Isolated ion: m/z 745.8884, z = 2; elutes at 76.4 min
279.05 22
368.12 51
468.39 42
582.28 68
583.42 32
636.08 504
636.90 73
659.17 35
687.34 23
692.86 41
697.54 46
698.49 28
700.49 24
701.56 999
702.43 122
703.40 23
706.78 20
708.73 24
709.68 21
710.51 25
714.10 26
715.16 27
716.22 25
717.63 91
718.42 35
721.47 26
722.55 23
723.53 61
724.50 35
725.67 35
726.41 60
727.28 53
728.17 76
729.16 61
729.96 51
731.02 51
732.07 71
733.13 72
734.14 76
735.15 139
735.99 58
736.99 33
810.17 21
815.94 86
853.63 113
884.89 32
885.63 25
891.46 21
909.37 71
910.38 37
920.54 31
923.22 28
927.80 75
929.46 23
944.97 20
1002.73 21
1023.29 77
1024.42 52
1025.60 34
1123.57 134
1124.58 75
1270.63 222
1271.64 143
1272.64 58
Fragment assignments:
1270.63	b12
1271.64	b12 iso1
1123.57	b11
1124.58	b11 iso1
909.37	y8
582.28	b6
368.12	y3
468.39	b5
910.38	y8 iso1
583.42	b6 iso1
Best match: LLGAINPDTEVFMA, 80%; or another sequence or form, 20%
Measured neutral mass: 1489.762 Da

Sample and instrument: The study's record names Streptococcus agalactiae FSL S3-026 and Streptococcus dysgalactiae subsp. equisimilis SK1249. The study examines how the multidomain architecture of the Streptococcus dysgalactiae phage endolysin PlySK1249 (amidase, LysM binding and CHAP endopeptidase domains) contributes to lysis and how host cell wall proteases cleave it. LC-MS/MS was used for three purposes: peptidoglycan digests from the full enzyme and truncated constructs, gel bands of proteolysed endolysin, and size-exclusion fractions of a cell wall protein extract, to identify the proteases. The digest was prepared with trypsin. Expect fragment mass errors of up to 0.5 m/z.